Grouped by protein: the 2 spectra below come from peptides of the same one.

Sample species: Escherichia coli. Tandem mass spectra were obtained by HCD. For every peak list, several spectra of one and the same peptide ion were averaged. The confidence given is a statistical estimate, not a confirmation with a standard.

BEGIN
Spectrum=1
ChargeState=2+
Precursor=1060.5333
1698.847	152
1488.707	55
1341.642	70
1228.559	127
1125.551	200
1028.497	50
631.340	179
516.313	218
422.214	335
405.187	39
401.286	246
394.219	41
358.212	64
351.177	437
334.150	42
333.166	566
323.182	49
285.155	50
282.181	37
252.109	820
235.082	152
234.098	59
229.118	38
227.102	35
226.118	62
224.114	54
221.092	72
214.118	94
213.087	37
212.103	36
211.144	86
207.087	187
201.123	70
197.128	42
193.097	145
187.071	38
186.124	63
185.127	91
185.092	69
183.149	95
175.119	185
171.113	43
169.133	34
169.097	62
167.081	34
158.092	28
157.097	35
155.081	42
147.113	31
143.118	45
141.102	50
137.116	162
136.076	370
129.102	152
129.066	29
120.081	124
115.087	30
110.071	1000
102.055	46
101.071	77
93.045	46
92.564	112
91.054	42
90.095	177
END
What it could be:
1) HNVAPIFICPPNADDDLLR (0.99)
Ions assigned: {"175.119": "y1", "401.286": "y3", "516.313": "y4", "631.340": "y5", "1028.497": "y9", "1125.551": "y10", "1228.559": "y11", "1341.642": "y12", "1488.707": "y13", "1698.847": "y15", "252.109": "b2", "351.177": "b3", "422.214": "b4", "158.092": "y1-NH3", "234.098": "b2-H2O", "235.082": "b2-NH3", "333.166": "b3-H2O", "334.150": "b3-NH3", "405.187": "b4-NH3", "224.114": "a2", "323.182": "a3", "394.219": "a4", "141.102": "AP-CO internal", "143.118": "VA-CO internal", "169.097": "AP internal", "171.113": "VA internal", "183.149": "PI-CO internal", "186.124": "NV-CO internal", "187.071": "AD internal", "201.123": "DL-CO internal", "211.144": "PI internal", "212.103": "PN internal", "214.118": "NV internal", "229.118": "DL internal", "282.181": "API internal", "285.155": "NVA internal", "358.212": "PIF internal", "110.071": "imm H", "120.081": "imm F"}

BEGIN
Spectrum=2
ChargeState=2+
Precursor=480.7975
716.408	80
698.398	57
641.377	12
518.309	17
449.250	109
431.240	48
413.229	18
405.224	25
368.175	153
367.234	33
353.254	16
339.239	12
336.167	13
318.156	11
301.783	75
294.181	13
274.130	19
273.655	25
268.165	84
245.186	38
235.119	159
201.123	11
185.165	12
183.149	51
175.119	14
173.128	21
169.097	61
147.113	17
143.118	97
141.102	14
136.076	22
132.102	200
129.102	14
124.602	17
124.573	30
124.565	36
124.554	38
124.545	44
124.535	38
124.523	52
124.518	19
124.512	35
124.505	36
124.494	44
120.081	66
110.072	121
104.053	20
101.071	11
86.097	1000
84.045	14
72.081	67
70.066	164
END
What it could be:
1) HPTIPIGLL (0.99)
Ions assigned: {"132.102": "y1", "245.186": "y2", "235.119": "b2", "336.167": "b3", "449.250": "b4", "273.655": "b5++", "716.408": "b7", "318.156": "b3-H2O", "431.240": "b4-H2O", "641.377": "b6-H2O", "698.398": "b7-H2O", "268.165": "PIG internal", "70.066": "imm P", "86.097": "imm L/I", "110.072": "imm H"}

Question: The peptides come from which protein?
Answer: Tryptophan synthase alpha chain (trpA, P0A877).

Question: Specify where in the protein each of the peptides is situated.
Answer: HPTIPIGLL (92-100), HNVAPIFICPPNADDDLLR (146-164).

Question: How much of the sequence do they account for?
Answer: Of 268 residues, they cover 28 (10%).